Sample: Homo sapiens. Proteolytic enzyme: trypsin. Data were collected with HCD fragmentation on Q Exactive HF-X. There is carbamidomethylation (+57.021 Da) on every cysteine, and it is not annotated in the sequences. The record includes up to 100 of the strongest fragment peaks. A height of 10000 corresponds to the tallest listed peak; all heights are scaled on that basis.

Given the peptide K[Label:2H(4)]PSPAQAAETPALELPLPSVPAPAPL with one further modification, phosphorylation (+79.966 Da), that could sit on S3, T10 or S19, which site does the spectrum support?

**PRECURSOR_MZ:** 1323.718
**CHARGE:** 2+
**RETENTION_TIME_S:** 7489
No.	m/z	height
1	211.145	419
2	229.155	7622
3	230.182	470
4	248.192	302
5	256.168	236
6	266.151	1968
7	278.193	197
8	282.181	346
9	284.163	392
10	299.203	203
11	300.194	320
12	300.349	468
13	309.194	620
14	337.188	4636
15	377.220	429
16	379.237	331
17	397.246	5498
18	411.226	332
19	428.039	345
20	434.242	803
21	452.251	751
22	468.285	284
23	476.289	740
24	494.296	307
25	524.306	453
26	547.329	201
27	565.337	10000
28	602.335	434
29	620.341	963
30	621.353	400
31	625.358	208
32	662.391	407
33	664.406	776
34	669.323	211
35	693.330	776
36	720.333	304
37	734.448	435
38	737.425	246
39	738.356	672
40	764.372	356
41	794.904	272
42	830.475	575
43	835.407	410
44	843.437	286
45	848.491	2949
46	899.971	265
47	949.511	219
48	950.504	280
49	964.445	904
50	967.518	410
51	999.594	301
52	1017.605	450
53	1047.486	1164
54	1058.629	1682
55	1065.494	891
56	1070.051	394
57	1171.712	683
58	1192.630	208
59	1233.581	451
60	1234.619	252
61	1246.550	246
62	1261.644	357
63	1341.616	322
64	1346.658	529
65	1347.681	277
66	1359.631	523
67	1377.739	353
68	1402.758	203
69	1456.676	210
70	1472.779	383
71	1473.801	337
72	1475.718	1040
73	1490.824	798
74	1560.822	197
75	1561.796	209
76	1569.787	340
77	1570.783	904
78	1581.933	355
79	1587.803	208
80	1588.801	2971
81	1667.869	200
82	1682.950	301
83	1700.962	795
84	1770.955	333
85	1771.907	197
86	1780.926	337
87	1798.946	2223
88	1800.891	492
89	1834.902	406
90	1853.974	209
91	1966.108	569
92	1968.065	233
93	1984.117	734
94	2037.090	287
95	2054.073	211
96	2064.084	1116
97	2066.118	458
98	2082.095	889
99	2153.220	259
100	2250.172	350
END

The answer is S3, corresponding to K[Label:2H(4)]PS[Phospho]PAQAAETPALELPLPSVPAPAPL. With the modification on S3 there is a fit to b6 at 693.330, b8 at 835.407 and b9 at 964.445; with it on T10 there is not. S3, not S19, is consistent with y9 at 848.491, b15 at 1588.801 and b17 at 1798.946.

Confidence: 90%
Marked peaks:
211.145	y2-H2O
229.155	y2
230.182	b2
266.151	internal PAP
282.181	y3-H2O
284.163	internal PSV
299.203	b3-H3PO4
300.194	y3
337.188	internal PAPA
379.237	y4-H2O
397.246	y4
411.226	internal PALE
434.242	internal PAPAP
452.251	internal PSVPA
468.285	y5
494.296	internal PLPSV
565.337	y6
664.406	y7
693.330	b6
737.425	b8-H3PO4
738.356	b14^2+
764.372	b7
794.904	b15^2+
830.475	y9-H2O
835.407	b8
843.437	b16^2+
848.491	y9
899.971	b17^2+
964.445	b9
967.518	b10-H3PO4
1047.486	b10-H2O
1058.629	y11
1065.494	b10
1171.712	y12
1233.581	b12
1346.658	b13
1377.739	b14-H3PO4
1475.718	b14
1490.824	b15-H3PO4
1570.783	b15-H2O
1581.933	y16
1588.801	b15
1700.962	b17-H3PO4
1780.926	b17-H2O
1798.946	b17
1984.117	b20-H3PO4
2064.084	b20-H2O
2082.095	b20
2153.220	y22
2250.172	b22